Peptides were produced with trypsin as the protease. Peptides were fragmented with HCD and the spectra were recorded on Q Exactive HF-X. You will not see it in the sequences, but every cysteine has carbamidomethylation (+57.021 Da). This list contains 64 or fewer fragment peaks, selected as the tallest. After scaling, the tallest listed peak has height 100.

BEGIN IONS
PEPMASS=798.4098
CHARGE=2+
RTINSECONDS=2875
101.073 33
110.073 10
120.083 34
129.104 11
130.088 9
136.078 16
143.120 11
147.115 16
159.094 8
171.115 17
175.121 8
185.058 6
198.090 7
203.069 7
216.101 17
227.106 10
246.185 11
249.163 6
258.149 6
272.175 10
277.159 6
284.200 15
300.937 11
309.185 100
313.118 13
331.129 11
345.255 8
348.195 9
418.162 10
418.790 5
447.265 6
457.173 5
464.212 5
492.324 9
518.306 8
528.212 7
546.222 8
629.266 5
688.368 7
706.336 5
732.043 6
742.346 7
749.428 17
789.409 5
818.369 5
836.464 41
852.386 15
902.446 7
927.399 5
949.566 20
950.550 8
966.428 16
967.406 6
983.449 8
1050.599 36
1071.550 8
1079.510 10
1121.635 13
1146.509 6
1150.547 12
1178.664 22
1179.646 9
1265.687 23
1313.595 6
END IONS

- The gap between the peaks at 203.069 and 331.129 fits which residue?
  Spacing 128.060 -> glutamine (Q), residue mass 128.059.

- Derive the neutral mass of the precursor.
  1594.805 Da, found by subtracting 1.00728 from the m/z and multiplying the difference by 2.

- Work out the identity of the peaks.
  147.115 -> y1 +K | 246.185 -> y2 +V | 345.255 -> y3 +V | 492.324 -> y4 +F | 749.428 -> y7 +GAE | 836.464 -> y8 +S | 1050.599 -> y10 +TL | 1121.635 -> y11 +A | 1178.664 -> y12 +G | 1265.687 -> y13 +S | 203.069 -> b2 +DS | 331.129 -> b3 +Q | 418.162 -> b4 +S | 546.222 -> b6 +GA | 129.104 -> y1-H2O | 130.088 -> y1-NH3 | 688.368 -> y14-H2O++ | 185.058 -> b2-H2O | 313.118 -> b3-H2O | 457.173 -> b5-H2O | 528.212 -> b6-H2O | 629.266 -> b7-H2O | 742.346 -> b8-H2O | 789.409 -> p-H2O++ | 198.090 -> int SGA-H2O | 216.101 -> int SGA | 258.149 -> int LSG | 101.073 -> Imm-Q | 120.083 -> Imm-F

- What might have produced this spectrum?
  DSQSGATLSGAEFVVK
Reliability: almost certain, 99%
Probably co-isolated: AVLYAINGGVDEM(ox)TK (2+, m/z 798.91): 171.115 -> b2 | 284.200 -> b3 | 447.265 -> b4 | 518.306 -> b5 | 852.386 -> y8 | 966.428 -> y9